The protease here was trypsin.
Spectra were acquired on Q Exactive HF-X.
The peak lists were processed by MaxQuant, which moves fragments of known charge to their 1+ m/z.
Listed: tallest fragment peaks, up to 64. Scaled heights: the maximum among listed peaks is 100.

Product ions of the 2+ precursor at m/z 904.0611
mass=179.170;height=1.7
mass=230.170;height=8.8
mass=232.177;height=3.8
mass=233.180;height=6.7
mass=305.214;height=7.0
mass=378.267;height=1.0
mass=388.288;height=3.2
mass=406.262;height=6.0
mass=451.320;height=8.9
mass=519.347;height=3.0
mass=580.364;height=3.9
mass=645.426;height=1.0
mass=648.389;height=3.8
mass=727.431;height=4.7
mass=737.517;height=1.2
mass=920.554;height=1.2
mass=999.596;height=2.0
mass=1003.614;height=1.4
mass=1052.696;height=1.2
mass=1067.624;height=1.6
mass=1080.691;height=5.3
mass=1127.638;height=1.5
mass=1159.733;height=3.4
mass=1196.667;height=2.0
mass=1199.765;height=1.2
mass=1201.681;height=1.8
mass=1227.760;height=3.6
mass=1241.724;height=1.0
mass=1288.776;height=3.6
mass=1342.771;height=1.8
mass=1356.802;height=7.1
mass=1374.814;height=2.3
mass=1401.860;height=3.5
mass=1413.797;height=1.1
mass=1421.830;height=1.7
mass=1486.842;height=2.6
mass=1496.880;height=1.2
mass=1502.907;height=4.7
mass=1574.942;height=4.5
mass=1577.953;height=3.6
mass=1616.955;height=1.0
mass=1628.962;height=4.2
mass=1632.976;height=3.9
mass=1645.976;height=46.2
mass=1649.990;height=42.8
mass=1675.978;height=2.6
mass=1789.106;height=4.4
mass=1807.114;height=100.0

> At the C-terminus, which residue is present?
Residue: lysine (K).

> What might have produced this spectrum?
(+304.21)-TIEK(+304.21)FEK(+304.21) - 0.99

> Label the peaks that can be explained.
ion	m/z
whole tag	305.214
a1	378.267
b1	406.262
y1	451.320
b2	519.347
y2	580.364
b3	648.389
y3	727.431
a4	1052.696
b4	1080.691
y4	1159.733
a5	1199.765
b5	1227.760
y5	1288.776
b6	1356.802
y6	1401.860
precursor	1807.114

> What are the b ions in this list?
b1, b2, b3, b4, b5 and b6.

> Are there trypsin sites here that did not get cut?
Yes, 1: after K4.

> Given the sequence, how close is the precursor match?
The m/z should be 904.0609 in theory, so the error is +0.2 ppm.

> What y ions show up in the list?
y1, y2, y3, y4, y5 and y6.